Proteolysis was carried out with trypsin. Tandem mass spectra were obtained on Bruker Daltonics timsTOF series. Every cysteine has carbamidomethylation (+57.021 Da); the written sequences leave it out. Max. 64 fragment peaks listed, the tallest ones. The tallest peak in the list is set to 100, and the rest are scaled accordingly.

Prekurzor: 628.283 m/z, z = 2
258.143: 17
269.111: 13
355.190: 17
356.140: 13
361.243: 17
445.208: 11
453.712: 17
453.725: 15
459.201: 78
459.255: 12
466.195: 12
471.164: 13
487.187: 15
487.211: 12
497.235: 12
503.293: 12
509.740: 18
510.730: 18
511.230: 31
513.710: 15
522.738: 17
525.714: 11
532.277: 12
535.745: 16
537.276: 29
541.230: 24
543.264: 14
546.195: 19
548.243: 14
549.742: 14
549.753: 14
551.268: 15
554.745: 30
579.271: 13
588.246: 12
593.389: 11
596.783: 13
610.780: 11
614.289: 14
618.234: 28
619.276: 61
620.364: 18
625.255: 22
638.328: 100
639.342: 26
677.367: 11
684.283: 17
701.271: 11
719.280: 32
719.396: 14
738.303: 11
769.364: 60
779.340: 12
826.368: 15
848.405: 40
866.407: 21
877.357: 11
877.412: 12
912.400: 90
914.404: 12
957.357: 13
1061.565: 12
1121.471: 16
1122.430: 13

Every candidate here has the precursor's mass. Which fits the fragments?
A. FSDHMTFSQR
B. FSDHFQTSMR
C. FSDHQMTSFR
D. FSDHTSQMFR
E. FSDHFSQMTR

The answer is A.

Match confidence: 0.99
Matched peaks:
y7-NH3²⁺: 445.208
y7²⁺: 453.712
internal SDHM: 471.164
b4: 487.187
y8²⁺: 511.230
y4: 537.276
b9²⁺: 541.230
y9²⁺: 554.745
b5: 618.234
p-H2O²⁺: 619.276
y5: 638.328
b6-H2O: 701.271
b6: 719.280
y6: 769.364